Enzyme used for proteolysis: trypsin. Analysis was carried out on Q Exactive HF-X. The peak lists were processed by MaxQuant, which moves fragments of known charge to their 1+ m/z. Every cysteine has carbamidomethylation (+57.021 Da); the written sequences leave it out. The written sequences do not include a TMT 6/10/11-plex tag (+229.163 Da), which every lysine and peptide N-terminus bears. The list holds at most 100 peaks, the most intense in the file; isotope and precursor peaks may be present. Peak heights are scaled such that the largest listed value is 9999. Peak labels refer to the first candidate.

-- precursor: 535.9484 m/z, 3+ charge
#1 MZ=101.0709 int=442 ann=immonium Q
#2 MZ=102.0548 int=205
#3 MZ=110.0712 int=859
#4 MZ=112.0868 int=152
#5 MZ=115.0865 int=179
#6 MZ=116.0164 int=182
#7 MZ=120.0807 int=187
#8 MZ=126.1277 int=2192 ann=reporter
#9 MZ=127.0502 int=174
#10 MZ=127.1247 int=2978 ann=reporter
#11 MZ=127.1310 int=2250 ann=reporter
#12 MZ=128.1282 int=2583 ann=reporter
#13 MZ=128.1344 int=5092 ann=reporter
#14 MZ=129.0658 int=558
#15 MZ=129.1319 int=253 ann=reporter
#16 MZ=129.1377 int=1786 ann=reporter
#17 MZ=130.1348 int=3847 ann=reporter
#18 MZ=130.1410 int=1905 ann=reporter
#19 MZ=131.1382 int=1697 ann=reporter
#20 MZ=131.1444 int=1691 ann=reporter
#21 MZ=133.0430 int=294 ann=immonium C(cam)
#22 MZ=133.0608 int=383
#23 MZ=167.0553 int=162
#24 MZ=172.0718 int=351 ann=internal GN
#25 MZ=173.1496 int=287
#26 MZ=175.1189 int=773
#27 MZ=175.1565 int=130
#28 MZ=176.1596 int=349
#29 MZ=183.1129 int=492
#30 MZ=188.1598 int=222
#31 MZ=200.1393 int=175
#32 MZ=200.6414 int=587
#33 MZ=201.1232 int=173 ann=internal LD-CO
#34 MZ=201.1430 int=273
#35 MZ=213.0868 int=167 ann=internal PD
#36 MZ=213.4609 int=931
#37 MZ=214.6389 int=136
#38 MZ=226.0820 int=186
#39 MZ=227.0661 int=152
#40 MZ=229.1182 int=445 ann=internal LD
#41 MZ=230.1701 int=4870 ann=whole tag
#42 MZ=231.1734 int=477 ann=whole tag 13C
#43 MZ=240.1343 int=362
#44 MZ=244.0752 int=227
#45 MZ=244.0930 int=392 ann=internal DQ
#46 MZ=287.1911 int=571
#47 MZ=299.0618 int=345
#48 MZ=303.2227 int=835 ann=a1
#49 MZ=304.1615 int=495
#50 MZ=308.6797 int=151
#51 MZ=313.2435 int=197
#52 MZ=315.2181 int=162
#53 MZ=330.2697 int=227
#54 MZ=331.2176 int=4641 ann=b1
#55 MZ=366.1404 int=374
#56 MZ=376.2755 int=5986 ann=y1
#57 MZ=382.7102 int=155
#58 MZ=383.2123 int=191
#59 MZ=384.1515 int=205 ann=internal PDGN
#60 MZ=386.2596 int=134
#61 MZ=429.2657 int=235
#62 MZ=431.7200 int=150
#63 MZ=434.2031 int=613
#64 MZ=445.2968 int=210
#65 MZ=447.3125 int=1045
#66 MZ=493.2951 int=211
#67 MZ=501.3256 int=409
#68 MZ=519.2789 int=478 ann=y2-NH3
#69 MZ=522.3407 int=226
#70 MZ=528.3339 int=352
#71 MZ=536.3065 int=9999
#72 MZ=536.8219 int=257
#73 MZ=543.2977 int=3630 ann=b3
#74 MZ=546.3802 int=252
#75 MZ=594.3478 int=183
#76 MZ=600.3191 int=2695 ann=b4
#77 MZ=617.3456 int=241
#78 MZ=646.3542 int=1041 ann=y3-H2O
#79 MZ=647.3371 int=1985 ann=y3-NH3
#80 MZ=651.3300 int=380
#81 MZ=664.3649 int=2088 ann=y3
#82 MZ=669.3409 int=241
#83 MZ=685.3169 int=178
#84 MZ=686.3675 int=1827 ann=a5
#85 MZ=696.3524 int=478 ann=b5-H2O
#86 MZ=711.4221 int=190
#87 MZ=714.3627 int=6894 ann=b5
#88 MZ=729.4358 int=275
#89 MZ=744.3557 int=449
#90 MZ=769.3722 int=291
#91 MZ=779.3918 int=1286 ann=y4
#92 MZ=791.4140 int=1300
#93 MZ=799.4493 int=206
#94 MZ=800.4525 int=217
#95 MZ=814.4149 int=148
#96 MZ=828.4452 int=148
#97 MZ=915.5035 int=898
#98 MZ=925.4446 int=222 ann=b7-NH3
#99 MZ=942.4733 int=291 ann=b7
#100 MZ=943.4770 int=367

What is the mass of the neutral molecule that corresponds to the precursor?
The expression (m/z − 1.00728) × 3 evaluates to 1604.823 Da.

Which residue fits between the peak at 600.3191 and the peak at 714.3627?
The peaks are 114.0436 apart, matching asparagine (N) with residue mass 114.0429.

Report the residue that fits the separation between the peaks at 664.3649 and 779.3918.
The gap comes to 115.0269. The residue that fits is aspartate (D), residue mass 115.0269.

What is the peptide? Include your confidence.
TPDGNLDQCK (confident)

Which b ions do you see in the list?
b1, b3, b4, b5 and b7.

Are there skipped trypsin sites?
There are none.

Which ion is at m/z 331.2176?
For m/z 331.2176, the assignment is b1: the first residue (T), charge 1+.